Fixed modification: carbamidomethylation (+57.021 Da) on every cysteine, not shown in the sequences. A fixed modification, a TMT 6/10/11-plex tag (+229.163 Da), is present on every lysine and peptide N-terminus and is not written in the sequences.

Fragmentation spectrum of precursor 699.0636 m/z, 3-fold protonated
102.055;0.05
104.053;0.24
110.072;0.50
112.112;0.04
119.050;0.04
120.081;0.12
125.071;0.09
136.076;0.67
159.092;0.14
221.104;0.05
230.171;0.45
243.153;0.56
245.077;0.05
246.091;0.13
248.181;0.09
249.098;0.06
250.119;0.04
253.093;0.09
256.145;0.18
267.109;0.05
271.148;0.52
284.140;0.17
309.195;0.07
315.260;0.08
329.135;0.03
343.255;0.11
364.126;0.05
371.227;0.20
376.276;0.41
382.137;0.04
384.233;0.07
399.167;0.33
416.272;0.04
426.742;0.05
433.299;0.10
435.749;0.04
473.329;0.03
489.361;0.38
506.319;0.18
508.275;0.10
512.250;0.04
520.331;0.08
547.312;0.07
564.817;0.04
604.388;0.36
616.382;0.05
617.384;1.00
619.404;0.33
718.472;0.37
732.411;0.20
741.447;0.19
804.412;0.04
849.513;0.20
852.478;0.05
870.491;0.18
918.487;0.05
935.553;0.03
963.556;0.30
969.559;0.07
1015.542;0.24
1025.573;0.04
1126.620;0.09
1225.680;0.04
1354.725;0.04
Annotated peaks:
136.076 → immonium Y
110.072 → immonium H
230.171 → whole tag
376.276 → y(1)
489.361 → y(2)
718.472 → b(4)
604.388 → y(3)
619.404 → b(3)
963.556 → b(6)
104.053 → immonium M
849.513 → b(5)
371.227 → y(4)^2
741.447 → y(4)
506.319 → b(2)
870.491 → y(5)
246.091 → MN internal
343.255 → b(1)
253.093 → HD internal
1126.620 → b(7)
315.260 → a(1)
969.559 → y(6)
249.098 → EH-18 internal
426.742 → y(5)-18^2
852.478 → y(5)-18
102.055 → immonium E
267.109 → EH internal
364.126 → EHD-18 internal
1225.680 → b(8)
435.749 → y(5)^2
382.137 → EHD internal
1354.725 → b(9)
Best hit: IYIVMNYVEHDLK, probability 0.99
Modifications: only the fixed ones; Calculated monoisotopic mass: 2094.1589 Da; Precursor error: +4.8 ppm; Cleavages seen: 12 of 12; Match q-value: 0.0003; Protein: cyclin-dependent kinase (CDK11B, I3JH68); Measured neutral mass: 2094.169 Da; Residues the ladder does not order: none

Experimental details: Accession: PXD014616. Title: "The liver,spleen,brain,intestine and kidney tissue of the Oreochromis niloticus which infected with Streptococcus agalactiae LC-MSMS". Taxonomy: Oreochromis niloticus niloticus. Tissue lysis in urea/SDS, reduction, alkylation, trypsin digestion, TMT labelling, pooling, high-pH reversed-phase fractionation, then nanoLC C18 with Q Exactive MS/MS (m/z 350-1300). Sample conditions: fraction: 5. Protease used: trypsin. For these measurements the instrument was Q Exactive and fragmentation was done by HCD.